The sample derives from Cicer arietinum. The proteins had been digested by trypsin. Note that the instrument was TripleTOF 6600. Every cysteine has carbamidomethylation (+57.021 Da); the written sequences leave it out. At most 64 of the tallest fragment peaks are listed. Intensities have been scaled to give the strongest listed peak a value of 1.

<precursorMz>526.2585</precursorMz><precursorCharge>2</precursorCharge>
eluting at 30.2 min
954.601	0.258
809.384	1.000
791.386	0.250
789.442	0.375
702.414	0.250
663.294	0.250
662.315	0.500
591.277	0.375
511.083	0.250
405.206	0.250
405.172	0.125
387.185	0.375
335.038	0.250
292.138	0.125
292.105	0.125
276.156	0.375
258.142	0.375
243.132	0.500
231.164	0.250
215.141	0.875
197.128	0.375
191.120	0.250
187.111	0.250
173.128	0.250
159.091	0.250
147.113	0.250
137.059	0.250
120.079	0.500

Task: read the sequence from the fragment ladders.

For precursor m/z 526.2585 and charge 2+: neutral mass 1050.502 Da.

Here is the y series, read from the C-terminus and starting from water plus a proton (19.018):
y1 147.113: +128.095 = K
y2 276.156: +129.043 = E
y3 405.206: +129.050 = E
y4 591.277: +186.071 = W
y5 662.315: +71.038 = A
y6 809.384: +147.069 = F
From: last y ion; to: whole peptide (MH+); difference: 242.13 = possibly E + L/I, or K + N

So far the sequence reads [242.13 Da]FAWEEK, with masses in place of the unread parts.

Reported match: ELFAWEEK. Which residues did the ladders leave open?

The gap of 242.13 is EL, calculated 242.127.
Whole peptide: calculated 1050.502 Da, measured 1050.502.

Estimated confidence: 99%
Assignments: 809.384 y6, 215.141 a2, 120.079 F immonium, 243.132 b2, 662.315 y5, 258.142 y2-H2O, 276.156 y2, 387.185 y3-H2O, 591.277 y4, 147.113 y1, 159.091 W immonium, 405.206 y3, 791.386 y6-H2O